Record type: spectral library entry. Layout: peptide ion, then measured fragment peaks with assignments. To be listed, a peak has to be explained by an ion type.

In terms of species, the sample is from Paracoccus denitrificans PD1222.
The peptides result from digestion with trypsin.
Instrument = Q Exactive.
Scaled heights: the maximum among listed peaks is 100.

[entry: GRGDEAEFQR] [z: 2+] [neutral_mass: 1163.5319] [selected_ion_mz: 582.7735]
#mz	RA	Ion
84.045	18.3	E-H2O immonium
88.040	7.6	D immonium
101.072	25.8	Q immonium
102.056	19.6	E immonium
112.087	19.6	R-NH3 immonium
120.081	43.4	F immonium
158.093	21.3	y1-NH3
175.119	100.0	y1
197.104	47.6	b2-NH3
214.130	26.6	b2
286.152	22.8	y2-NH3
386.178	34.9	b4
450.247	44.1	y3
515.224	7.3	b5
574.260	9.2	parent-NH3(2+)
579.290	10.6	y4
586.256	18.2	b6
650.323	30.4	y5
687.310	6.8	a7
715.302	76.7	b7
862.369	30.7	b8
894.393	6.0	y7
951.420	51.9	y8
990.431	16.6	b9
Conf.: 99%

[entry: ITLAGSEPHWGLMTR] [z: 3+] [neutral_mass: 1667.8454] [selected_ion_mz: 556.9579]
#mz	RA	Ion
175.119	53.4	y1
187.144	100.0	a2
197.129	43.9	b2-H2O
198.088	12.8	internal AGS-H2O
215.139	65.2	b2
216.098	8.9	internal AGS
242.150	19.0	internal LAG
310.213	21.0	b3-H2O
407.209	8.9	y3
450.728	19.1	y7(2+)
499.257	53.2	y8(2+)
577.315	44.4	y5
635.804	27.9	y11(2+)
671.323	38.6	y12(2+)
727.859	20.8	y13(2+)
763.393	54.7	y6
900.453	15.0	y7
997.505	68.7	y8
1270.607	11.1	y11
1341.649	9.8	y12
Conf.: 99%

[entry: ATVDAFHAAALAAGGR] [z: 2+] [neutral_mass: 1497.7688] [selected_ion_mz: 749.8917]
#mz	RA	Ion
110.072	29.2	H immonium
120.081	7.2	F immonium
173.093	14.8	b2
175.119	12.7	y1
201.124	8.1	internal TV
254.149	13.6	b3-H2O
286.140	11.5	internal VDA
431.232	7.5	y5
440.215	26.0	b5-H2O
447.747	13.0	y10(2+)
544.316	10.9	y6
556.809	8.3	y12(2+)
587.284	9.2	b6-H2O
614.312	8.0	y13(2+)
615.358	24.3	y7
663.842	9.5	y14(2+)
686.395	73.8	y8
714.360	12.4	a7
740.886	24.4	parent-H2O(2+)
742.352	10.4	b7
757.433	100.0	y9
813.390	10.8	b8
894.491	82.1	y10
1041.557	31.4	y11
1112.586	12.3	y12
1227.625	10.4	y13
Conf.: 99%